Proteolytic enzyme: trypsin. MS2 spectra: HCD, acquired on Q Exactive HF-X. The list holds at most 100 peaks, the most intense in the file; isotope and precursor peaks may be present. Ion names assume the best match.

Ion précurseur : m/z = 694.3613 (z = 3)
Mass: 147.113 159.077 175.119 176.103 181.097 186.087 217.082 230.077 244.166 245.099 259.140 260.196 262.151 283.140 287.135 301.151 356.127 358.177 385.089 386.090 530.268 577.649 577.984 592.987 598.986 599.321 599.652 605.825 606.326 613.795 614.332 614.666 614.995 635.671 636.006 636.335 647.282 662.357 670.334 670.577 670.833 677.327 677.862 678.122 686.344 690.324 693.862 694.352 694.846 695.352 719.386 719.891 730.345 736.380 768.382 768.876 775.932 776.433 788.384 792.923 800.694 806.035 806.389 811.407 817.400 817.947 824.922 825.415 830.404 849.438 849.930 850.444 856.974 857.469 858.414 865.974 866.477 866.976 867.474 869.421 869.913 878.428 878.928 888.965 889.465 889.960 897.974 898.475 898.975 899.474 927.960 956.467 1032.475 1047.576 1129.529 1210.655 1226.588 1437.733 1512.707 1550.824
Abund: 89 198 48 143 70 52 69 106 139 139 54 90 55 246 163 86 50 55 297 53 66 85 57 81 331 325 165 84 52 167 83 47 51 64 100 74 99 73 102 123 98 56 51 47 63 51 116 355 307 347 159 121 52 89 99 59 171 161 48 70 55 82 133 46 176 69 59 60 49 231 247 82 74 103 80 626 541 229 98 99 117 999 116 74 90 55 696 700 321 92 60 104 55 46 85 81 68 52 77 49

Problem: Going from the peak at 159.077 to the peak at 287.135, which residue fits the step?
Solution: Gap: 128.058 | Match: glutamine (Q) | Residue mass: 128.059

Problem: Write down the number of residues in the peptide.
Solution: Its length is 18 residues.

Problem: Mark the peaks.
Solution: 147.11 [y1], 260.20 [y2], 1047.58 [y9], 1210.66 [y10], 605.83 [y10++], 662.36 [y11++], 719.39 [y12++], 775.93 [y13++], 849.44 [y14++], 897.97 [y15++], 598.99 [y15+++], 159.08 [b2], 287.14 [b3], 865.97 [y15-CH4SO++], 888.97 [y15-H2O++], 889.47 [y15-NH3++], 694.35 [b7-CH4SO], 259.14 [a3], 283.14 [GQP internal], 358.18 [PM(ox)I internal], 599.32 [y15+++ M+1], 599.65 [y15+++ M+2], 606.33 [y10++ M+1], 719.89 [y12++ M+1], 776.43 [y13++ M+1], 866.48 [y15-CH4SO++ M+1], 866.98 [y15-CH4SO++ M+2], 867.47 [y15-CH4SO++ M+3], 889.96 [y15-NH3++ M+1], 898.48 [y15++ M+1], 898.98 [y15++ M+2], 899.47 [y15++ M+3]

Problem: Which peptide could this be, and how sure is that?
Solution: TGQPM(ox)INLYTDRETGKLK (confidence 99%)